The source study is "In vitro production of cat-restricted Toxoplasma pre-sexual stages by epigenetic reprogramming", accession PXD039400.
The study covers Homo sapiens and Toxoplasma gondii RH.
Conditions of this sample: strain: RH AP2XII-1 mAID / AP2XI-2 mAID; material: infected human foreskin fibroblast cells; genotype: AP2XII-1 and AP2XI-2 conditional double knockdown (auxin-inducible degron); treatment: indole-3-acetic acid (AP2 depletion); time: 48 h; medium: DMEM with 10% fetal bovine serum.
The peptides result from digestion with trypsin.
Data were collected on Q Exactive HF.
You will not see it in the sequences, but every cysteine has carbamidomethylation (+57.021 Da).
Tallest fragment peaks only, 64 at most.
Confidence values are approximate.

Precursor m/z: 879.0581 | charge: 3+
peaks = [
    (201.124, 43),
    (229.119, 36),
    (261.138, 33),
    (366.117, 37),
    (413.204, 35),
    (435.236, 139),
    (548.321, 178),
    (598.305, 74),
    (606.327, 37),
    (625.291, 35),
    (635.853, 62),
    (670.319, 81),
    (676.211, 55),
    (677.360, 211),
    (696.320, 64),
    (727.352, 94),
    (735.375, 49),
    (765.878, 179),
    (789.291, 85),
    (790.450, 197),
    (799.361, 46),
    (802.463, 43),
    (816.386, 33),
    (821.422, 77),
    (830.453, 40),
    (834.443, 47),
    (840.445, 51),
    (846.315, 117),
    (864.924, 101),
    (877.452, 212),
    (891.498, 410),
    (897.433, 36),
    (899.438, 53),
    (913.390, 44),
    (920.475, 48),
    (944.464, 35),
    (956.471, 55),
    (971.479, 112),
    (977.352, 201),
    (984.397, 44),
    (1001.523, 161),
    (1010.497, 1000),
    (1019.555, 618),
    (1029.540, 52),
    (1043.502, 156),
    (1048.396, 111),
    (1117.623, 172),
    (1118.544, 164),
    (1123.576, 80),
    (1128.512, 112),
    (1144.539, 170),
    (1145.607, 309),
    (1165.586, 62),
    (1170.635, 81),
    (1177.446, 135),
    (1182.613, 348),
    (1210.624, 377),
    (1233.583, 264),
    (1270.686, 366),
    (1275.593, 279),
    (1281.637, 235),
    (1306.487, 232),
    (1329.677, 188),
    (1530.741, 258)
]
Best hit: M[+15.9949]HEDM[+15.9949]IGMAEEFYQTLELPYR (99%)
PTMs: oxidation on M1 and oxidation on M5
Precursor error: +3.2 ppm
Bonds covered: 14 of 20
Source protein: serine--tRNA ligase (BN1205_000670, B6KHT7)
Position in protein: 336-356
Taxon: Toxoplasma gondii
Residues the ladder does not order: M1-M5, P19-R21
Fragment annotation: y3 = 435.236 | y4 = 548.321 | b5 = 676.211 | y5 = 677.360 | b6 = 789.291 | y6 = 790.450 | b7 = 846.315 | y7 = 891.498 | y16-18^2 = 971.479 | b8 = 977.352 | b9-64 = 984.397 | y8 = 1019.555 | b9 = 1048.396 | y9-17 = 1165.586 | b10 = 1177.446 | y9 = 1182.613 | b11 = 1306.487 | y10 = 1329.677